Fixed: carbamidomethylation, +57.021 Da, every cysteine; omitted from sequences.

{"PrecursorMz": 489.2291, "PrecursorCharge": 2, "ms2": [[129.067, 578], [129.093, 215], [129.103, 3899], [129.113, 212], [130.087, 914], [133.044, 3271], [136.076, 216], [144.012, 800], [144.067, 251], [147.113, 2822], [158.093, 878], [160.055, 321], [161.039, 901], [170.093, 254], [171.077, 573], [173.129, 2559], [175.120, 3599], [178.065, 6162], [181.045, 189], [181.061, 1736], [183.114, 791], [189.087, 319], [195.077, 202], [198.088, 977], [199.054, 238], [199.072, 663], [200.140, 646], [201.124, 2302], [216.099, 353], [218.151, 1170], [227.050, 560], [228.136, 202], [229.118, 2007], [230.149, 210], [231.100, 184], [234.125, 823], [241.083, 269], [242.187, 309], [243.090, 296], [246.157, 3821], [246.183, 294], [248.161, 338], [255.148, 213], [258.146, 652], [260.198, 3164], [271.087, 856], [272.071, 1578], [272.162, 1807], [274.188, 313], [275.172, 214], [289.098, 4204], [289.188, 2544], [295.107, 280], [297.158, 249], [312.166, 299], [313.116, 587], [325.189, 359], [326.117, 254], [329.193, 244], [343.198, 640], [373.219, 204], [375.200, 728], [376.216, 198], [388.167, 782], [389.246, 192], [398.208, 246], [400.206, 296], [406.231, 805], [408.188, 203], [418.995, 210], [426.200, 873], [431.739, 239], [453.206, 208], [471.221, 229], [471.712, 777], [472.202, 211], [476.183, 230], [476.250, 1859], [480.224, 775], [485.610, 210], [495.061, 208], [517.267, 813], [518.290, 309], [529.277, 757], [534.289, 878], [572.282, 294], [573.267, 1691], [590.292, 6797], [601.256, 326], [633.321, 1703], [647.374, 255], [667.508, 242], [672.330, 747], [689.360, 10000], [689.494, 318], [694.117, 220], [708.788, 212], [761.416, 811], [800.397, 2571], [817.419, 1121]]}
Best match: CQVNTEAR
Confidence: 99%
Could also be: n/a
Mods: only the fixed ones | Molecular formula: C37H64N14O15S | Mass error: +4.1 ppm | Cleavages seen: 7 of 7 | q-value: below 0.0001 | Precursor neutral mass: 976.444 Da | Residues the ladder does not order: none
Assignments:
175.120  y1
246.157  y2
375.200  y3
476.250  y4
590.292  y5
689.360  y6
817.419  y7
289.098  b2
388.167  b3
158.093  y1-NH3
572.282  y5-H2O
573.267  y5-NH3
672.330  y6-NH3
800.397  y7-NH3
400.206  y7-H2O^2
271.087  b2-H2O
272.071  b2-NH3
133.044  a1
480.224  precursor-H2O^2
198.088  int(NT-H2O)
200.140  int(QV-CO)
216.099  int(NT)
228.136  int(QV)
231.100  int(TE)
129.113  imm R

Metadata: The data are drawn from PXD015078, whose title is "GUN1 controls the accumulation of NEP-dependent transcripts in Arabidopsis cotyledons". The sample analysed here came from Arabidopsis thaliana. Sample details: strain: Col-0; genotype: wild type; material: seedlings (cotyledons); treatment: none (no lincomycin); time: 6 days after sowing; extract: soluble protein fraction. The digesting enzyme was trypsin. Instrument used: Q Exactive.